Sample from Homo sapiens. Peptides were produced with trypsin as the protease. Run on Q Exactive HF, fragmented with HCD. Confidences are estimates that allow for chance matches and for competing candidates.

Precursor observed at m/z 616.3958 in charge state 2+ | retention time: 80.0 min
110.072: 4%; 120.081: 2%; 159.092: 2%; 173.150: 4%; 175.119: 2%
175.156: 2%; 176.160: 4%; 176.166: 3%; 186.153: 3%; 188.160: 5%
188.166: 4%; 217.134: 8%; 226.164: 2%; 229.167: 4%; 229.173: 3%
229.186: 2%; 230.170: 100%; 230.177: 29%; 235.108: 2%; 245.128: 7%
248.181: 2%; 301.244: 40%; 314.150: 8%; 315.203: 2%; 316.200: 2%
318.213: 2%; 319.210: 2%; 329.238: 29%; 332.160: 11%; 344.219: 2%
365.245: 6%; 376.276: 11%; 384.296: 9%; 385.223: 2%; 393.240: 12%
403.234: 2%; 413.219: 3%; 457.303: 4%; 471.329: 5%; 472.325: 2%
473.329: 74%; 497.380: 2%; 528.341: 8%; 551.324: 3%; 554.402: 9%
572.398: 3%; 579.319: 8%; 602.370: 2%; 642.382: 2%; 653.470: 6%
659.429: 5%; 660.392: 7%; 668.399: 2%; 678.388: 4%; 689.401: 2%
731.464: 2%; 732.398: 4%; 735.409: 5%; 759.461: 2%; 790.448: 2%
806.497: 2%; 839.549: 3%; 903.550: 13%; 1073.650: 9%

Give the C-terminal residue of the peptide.
K = lysine.

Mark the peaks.
230.17 -> intact tag, 473.33 -> y2, 301.24 -> a1, 329.24 -> b1, 903.55 -> y6, 376.28 -> y1, 332.16 -> int(PFS), 314.15 -> int(PFS-H2O), 660.39 -> b4, 659.43 -> y4, 572.40 -> y3, 120.08 -> Imm-F, 806.50 -> y5, 759.46 -> b5, 642.38 -> b4-H2O, 731.46 -> a5

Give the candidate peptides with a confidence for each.
[+229.1629]-VPFSVPK[+229.1629] (99%)

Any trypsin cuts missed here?
There are none.

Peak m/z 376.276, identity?
The peak at m/z 376.276 is y1: the last residue (K), charge 1+.